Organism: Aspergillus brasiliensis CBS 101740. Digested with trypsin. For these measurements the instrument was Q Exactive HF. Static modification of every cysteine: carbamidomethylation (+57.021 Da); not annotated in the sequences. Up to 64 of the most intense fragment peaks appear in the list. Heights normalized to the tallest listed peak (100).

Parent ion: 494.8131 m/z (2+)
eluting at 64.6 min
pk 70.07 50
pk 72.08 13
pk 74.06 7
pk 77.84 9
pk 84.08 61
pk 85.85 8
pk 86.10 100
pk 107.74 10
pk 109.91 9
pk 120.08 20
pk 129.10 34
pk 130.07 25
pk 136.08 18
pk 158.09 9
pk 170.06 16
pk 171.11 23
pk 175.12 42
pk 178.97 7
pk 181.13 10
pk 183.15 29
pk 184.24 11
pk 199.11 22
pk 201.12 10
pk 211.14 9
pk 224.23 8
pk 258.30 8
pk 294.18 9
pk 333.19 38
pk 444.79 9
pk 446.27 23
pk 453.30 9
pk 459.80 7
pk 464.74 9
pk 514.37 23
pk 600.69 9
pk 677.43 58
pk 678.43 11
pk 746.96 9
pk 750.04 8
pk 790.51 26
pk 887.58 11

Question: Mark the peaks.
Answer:
* 175.12 = y1 +R
* 514.37 = y4 +LLI
* 677.43 = y5 +Y
* 790.51 = y6 +L
* 887.58 = y7 +P
* 199.11 = b2 +TP
* 158.09 = y1-NH3
* 294.18 = b3-H2O
* 74.06 = a1
* 171.11 = a2
* 183.15 = internal-PL-CO
* 211.14 = internal-PL
* 70.07 = immonium P
* 86.10 = immonium L/I
* 136.08 = immonium Y

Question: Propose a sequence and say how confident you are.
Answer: TPLYLLIR
Probability correct: 99%

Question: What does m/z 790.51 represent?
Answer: The peak at m/z 790.51 is y6: the last 6 residues (LYLLIR), charge 1+.

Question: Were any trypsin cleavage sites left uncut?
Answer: No, none.

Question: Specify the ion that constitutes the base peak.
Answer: mz=86.10; ion=immonium L/I; description=the immonium ion of leucine or isoleucine